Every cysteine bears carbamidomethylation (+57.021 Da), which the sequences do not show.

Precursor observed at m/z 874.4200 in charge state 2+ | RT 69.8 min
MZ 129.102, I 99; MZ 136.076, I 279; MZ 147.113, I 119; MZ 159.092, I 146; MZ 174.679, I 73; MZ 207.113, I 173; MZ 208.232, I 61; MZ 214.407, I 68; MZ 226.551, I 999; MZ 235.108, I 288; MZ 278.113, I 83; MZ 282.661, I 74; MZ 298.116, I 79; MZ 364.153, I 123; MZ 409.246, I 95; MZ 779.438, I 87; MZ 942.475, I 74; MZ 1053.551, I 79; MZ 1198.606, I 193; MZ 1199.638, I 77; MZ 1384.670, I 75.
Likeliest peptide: YAEWGAQYGDVVYVK, high
Modifications: none | Precursor mass error: +0.1 ppm | Cleavages seen: 7 of 14 | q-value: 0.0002 | Protein match: Cytochrome P450 (FOMPIDRAFT_1050052, S8E4B0) | Protein positions: 63-77 | Measured neutral mass: 1746.825 Da | Stretches of unproven order: Y1-A2, G5-Q7, G9-V12, Y13-V14
Peak labels: 235.108 is b2 | 136.076 is imm. Y | 1198.606 is y11 | 207.113 is a2 | 159.092 is imm. W | 364.153 is b3 | 147.113 is y1 | 129.102 is y1-H2O | 409.246 is y3 | 779.438 is y7 | 1384.670 is y12 | 942.475 is y8

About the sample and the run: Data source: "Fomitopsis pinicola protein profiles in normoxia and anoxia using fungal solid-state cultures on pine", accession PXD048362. Sampled organism(s): Fomitopsis pinicola. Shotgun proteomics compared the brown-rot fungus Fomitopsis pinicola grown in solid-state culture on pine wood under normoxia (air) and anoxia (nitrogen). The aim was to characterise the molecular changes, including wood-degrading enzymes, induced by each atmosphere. Protease for the digest: trypsin. Data acquired on Orbitrap Exploris 480.